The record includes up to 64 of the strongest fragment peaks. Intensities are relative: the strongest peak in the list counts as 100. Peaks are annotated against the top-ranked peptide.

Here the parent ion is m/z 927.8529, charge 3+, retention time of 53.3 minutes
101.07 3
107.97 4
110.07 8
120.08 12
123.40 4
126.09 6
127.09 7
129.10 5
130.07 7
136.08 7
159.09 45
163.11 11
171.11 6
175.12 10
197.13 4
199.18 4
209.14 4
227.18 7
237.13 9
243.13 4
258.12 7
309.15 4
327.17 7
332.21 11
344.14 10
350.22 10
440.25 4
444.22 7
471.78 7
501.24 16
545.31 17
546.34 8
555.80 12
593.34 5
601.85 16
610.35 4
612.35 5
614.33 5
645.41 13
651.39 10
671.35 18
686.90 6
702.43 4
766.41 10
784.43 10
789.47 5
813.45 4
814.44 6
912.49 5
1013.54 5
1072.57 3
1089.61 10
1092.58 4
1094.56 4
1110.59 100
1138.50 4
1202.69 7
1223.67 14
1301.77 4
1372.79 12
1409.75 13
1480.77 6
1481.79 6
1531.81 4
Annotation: y11 = 1110.59; imm W = 159.09; y7 = 671.35; b10^2 = 545.31; y5 = 501.24; b11^2 = 601.85; y12 = 1223.67; b6 = 645.41; y13 = 1409.75; y11^2 = 555.80; b13 = 1372.79; b3-18 = 332.21; b3 = 350.22; y8-18 = 766.41; b10 = 1089.61; b12^2 = 651.39; y8 = 784.43; y1 = 175.12; b2 = 237.13; imm H = 110.07; b5 = 546.34; int AW = 258.12; y4 = 444.22; y7-18^2 = 327.17; b9-18^2 = 471.78; b11 = 1202.69; b13^2 = 686.90; y14 = 1480.77; int VA = 171.11; y12^2 = 612.35; y9 = 912.49; y10 = 1013.54; b11-17^2 = 593.34; y6 = 614.33; b8 = 789.47; a2 = 209.14; b12 = 1301.77; int LPTQ = 440.25; int PV = 197.13; y11-18 = 1092.58; b7 = 702.43; int EL = 243.13; int PTQLGL = 610.35; b10-17 = 1072.57; imm Q = 101.07
Top hit: HVLPVVGSK[Carbamyl]ELVAWLPTQLGLGPGDR (high)
Modified residues: carbamylation on K9 | Formula: C127H205N35O35 | Calculated mass: 2780.5337 Da | Precursor mass error: +1.1 ppm | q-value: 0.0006 | Protein's organism: Streptomyces coelicolor | Neutral mass: 2780.537 Da | Residues the ladder does not order: H1-V2, P4-V5, K9-E10, P23-D25

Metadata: Source species: Streptomyces coelicolor. Recorded for this sample: strain: M145; material: mycelium cells; medium: TSB with 50 mM glucose; time: log phase, 2 days. Enzymatic digestion was performed using trypsin. MS2 spectra: HCD, acquired on Q Exactive HF-X.